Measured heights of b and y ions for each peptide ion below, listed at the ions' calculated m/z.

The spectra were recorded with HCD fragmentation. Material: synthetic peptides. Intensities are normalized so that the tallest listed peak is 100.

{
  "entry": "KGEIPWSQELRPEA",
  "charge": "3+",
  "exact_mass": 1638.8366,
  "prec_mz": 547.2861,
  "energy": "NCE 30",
  "mz_values": [186.1237,219.0975,263.1552,315.1663,316.1503,356.1949,399.7109,421.7220,428.2504,465.2380,472.2514,525.3031,528.2615,585.3355,606.8040,662.8541,663.3461,711.3824,714.3781,775.9017,798.4145,842.4366,926.4730,929.4687,1055.5156,1115.5480],
  "intensity_values": [3,1,3,9,35,22,5,6,100,5,31,48,4,77,16,16,13,36,77,5,14,35,7,32,4,2],
  "ion": ["b2","y2","b5++","b3","y3","b6++","b7++","y7++","b4","y8++","y4","b5","b9++","y5","y10++","b11++","y11++","b6","y6","b13++","b7","y7","b8","y8","b9","y9"]
}

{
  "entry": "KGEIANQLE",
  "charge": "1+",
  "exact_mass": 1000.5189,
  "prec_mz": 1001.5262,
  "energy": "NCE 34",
  "mz_values": [148.0604,186.1237,315.1663,389.2031,428.2504,499.2875,503.2460,613.3304,687.3672,741.3890,854.4730],
  "intensity_values": [8,8,33,6,59,100,3,48,4,63,44],
  "ion": ["y1","b2","b3","y3","b4","b5","y4","b6","y6","b7","b8"]
}

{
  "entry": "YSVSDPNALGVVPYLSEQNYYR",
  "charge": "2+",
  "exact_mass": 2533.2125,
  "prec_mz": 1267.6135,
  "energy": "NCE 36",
  "mz_values": [175.1190,251.1026,338.1823,350.1711,437.2031,501.2456,552.2300,615.2885,743.3471,763.3257,834.3629,872.3897,959.4218,1004.4683,1072.5059,1103.5367,1235.5691,1332.6219,1431.6903,1530.7587,1587.7802,1700.8643,1771.9014,1982.9971],
  "intensity_values": [11,11,7,1,2,6,4,7,19,1,4,6,15,1,8,1,5,100,28,5,35,10,3,5],
  "ion": ["y1","b2","y2","b3","b4","y3","b5","y4","y5","b7","b8","y6","y7","b10","y8","b11","y9","y10","y11","y12","y13","y14","y15","y17"]
}

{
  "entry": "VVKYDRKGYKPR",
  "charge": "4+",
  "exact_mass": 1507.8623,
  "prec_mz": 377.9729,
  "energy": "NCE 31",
  "mz_values": [136.5895,175.1190,199.1441,272.1717,302.1874,394.8841,400.2667,437.5825,452.7774,470.6053,510.2909,591.8226,620.3515,655.8701,748.4464],
  "intensity_values": [2,13,3,20,2,4,2,29,13,14,15,100,3,22,3],
  "ion": ["y2++","y1","b2","y2","y7+++","y9+++","y3","y10+++","y7++","y11+++","y8++","y9++","y5","y10++","y6"]
}

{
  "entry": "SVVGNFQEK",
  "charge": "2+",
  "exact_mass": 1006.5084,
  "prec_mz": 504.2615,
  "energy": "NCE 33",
  "mz_values": [147.1128,187.1077,276.1554,286.1761,404.2140,411.2112,551.2824,665.3253,722.3468,821.4152],
  "intensity_values": [24,60,4,2,9,3,17,17,91,100],
  "ion": ["y1","b2","y2","b3","y3","y7++","y4","y5","y6","y7"]
}

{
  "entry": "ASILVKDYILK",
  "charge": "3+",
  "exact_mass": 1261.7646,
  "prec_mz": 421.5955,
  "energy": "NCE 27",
  "mz_values": [147.1128,159.0764,260.1969,272.1605,373.2809,385.2445,390.2367,439.7709,496.3130,536.3442,552.8550,596.3710,651.3712,727.4349,779.4662,878.5346,890.4982,991.6187],
  "intensity_values": [22,23,18,3,5,2,17,36,97,11,72,100,23,5,47,36,2,16],
  "ion": ["y1","b2","y2","b3","y3","b4","y6++","y7++","y8++","y4","y9++","y10++","y5","b7","y6","y7","b8","y8"]
}

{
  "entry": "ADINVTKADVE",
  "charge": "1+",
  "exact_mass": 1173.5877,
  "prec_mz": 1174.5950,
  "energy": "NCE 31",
  "mz_values": [300.1554,414.1983,513.2667,561.2878,614.3144,662.3356,742.4094,813.4465,928.4734,988.5309,1027.5419],
  "intensity_values": [33,100,96,70,47,76,25,83,88,26,44],
  "ion": ["b3","b4","b5","y5","b6","y6","b7","b8","b9","y9","b10"]
}

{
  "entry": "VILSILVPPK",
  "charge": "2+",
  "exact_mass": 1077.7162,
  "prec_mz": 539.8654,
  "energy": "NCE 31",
  "mz_values": [147.1128,213.1598,244.1656,326.2438,341.2183,413.2758,526.3599,553.3708,639.4440,666.4549,753.4869,866.5710,979.6550],
  "intensity_values": [2,35,8,5,100,7,6,6,2,6,21,46,3],
  "ion": ["y1","b2","y2","b3","y3","b4","b5","y5","b6","y6","y7","y8","y9"]
}

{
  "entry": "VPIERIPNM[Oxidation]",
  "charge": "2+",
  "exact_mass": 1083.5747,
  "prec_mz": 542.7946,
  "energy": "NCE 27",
  "mz_values": [166.0532,197.1284,280.0962,310.2125,377.1489,444.7340,490.2330,493.2604,595.3562,646.3341,708.4403,775.3767,888.4608,919.5359,985.5135],
  "intensity_values": [5,7,1,1,13,2,1,100,2,3,7,17,22,3,9],
  "ion": ["y1","b2","y2","b3","y3","y7++","y4","y8++","b5","y5","b6","y6","y7","b8","y8"]
}

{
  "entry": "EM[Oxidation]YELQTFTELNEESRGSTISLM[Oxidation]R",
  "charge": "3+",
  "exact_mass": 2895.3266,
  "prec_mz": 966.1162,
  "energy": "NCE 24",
  "mz_values": [277.0853,804.9041,919.9493,993.4835,1044.0073,1108.0366,1164.5786,1229.1000,1310.6316],
  "intensity_values": [25,25,62,62,100,100,62,25,38],
  "ion": ["b2","y14++","y16++","y17++","y18++","y19++","y20++","y21++","y22++"]
}

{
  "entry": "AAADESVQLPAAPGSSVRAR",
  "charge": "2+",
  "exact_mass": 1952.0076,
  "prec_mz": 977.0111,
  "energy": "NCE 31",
  "mz_values": [748.4206,812.9419,829.4639,1068.5908],
  "intensity_values": [33,100,17,50],
  "ion": ["y15++","y16++","y8","y11"]
}